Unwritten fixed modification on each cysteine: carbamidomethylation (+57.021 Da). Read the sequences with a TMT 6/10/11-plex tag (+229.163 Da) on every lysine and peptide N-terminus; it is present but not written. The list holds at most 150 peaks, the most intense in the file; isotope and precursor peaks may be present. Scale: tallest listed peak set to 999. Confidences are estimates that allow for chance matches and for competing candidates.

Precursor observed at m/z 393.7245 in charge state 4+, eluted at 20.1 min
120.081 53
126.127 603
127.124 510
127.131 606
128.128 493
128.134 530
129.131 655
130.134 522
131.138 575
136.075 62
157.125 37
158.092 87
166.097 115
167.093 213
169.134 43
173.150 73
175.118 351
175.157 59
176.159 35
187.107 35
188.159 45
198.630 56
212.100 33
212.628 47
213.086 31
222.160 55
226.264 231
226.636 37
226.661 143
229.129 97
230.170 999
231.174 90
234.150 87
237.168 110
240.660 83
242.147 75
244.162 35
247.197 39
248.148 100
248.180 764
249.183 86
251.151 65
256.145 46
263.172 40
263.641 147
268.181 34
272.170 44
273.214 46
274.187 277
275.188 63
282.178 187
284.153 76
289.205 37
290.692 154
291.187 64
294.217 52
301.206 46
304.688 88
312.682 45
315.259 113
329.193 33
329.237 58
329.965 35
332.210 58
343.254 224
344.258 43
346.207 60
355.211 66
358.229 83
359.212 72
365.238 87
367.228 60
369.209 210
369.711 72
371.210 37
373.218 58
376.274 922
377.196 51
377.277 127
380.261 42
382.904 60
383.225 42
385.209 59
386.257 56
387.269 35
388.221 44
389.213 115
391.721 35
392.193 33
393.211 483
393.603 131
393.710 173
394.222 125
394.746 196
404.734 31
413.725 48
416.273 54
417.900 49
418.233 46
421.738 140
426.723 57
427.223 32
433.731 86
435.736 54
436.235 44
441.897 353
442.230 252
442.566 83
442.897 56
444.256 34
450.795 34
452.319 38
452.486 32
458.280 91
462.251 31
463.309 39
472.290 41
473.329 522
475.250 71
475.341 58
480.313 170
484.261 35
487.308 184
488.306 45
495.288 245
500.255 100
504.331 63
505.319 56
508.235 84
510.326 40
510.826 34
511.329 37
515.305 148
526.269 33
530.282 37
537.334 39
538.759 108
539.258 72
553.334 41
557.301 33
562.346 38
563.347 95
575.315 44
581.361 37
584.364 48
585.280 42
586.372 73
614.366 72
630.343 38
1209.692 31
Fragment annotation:
mz,ion
230.170,whole tag
376.274,y1
129.131,reporter ion
127.131,reporter ion
126.127,reporter ion
131.138,reporter ion
128.134,reporter ion
130.134,reporter ion
127.124,reporter ion
128.128,reporter ion
495.288,b2
369.209,b4^2
487.308,y2-17
377.277,y1 isotope
248.148,b2^2
231.174,whole tag isotope
304.688,b3^2
433.731,b5^2
358.229,b1
369.711,b4^2 isotope
475.250,b6-18^2
504.331,y2
484.261,b6^2
526.269,b7-17^2
Peptide call: QHLEETTQK, very strong
Modifications: only the fixed ones
Formula: C62[13C]8H116N16[15N]2O22
Error: -2.0 ppm
Organism: Homo sapiens

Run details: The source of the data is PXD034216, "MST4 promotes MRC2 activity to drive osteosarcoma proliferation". Sample source (organism): Homo sapiens. The proteins were cleaved with trypsin. The peptide ions were fragmented by HCD; the mass spectrometer was Orbitrap Fusion.